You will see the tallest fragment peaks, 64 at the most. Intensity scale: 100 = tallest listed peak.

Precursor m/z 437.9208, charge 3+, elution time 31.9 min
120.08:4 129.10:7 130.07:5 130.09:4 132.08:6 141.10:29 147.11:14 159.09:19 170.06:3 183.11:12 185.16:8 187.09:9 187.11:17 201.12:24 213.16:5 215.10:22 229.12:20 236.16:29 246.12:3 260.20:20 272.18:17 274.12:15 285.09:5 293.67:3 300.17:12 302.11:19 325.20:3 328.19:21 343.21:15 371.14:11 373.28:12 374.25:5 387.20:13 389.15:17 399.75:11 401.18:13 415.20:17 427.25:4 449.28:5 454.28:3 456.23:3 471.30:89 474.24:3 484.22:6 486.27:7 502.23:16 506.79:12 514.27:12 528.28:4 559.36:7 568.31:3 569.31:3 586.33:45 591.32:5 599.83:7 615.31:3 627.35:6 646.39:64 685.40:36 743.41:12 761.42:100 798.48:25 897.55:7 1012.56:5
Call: LWDVLVDPARK [very high, 99%]
Modified residues: none
Calculated monoisotopic mass: 1310.7347 Da
Intensity explained: 58%
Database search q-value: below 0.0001
Protein: S-adenosylmethionine:tRNA ribosyltransferase-isomerase (queA, F0RDQ5)
Residues: 93-103
Species: Cellulophaga lytica
Order taken from the database: A9-R10
Fragment ions:
m/z 129.10: y1-18
m/z 130.09: y1-17
m/z 147.11: y1
m/z 159.09: Imm-W
m/z 185.16: int. VL-28
m/z 187.11: int. DV-28
m/z 213.16: int. VL
m/z 215.10: int. DV
m/z 236.16: y4^2+
m/z 272.18: a2
m/z 274.12: int. WD-28
m/z 293.67: y5^2+
m/z 300.17: b2
m/z 302.11: int. WD
m/z 325.20: int. PAR
m/z 328.19: int. DVL
m/z 343.21: y6^2+
m/z 374.25: y3
m/z 387.20: a3
m/z 399.75: y7^2+
m/z 401.18: int. WDV
m/z 415.20: b3
m/z 427.25: int. DVLV
m/z 449.28: y8^2+
m/z 454.28: y4-17
m/z 471.30: y4
m/z 486.27: a4
m/z 506.79: y9^2+
m/z 514.27: b4
m/z 568.31: y5-18
m/z 569.31: y5-17
m/z 586.33: y5
m/z 591.32: y10-17^2+
m/z 599.83: y10^2+
m/z 627.35: b5
m/z 685.40: y6
m/z 798.48: y7
m/z 897.55: y8

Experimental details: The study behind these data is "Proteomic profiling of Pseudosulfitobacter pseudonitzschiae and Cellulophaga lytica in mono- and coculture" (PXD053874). Species listed for the study: Cellulophaga lytica and Pseudosulfitobacter pseudonitzschiae. The sample: material: cells from agar colonies; medium: RMAR agar (1.2% agar). Enzyme used for proteolysis: trypsin. Instrument: Orbitrap Exploris 480; fragmentation: HCD.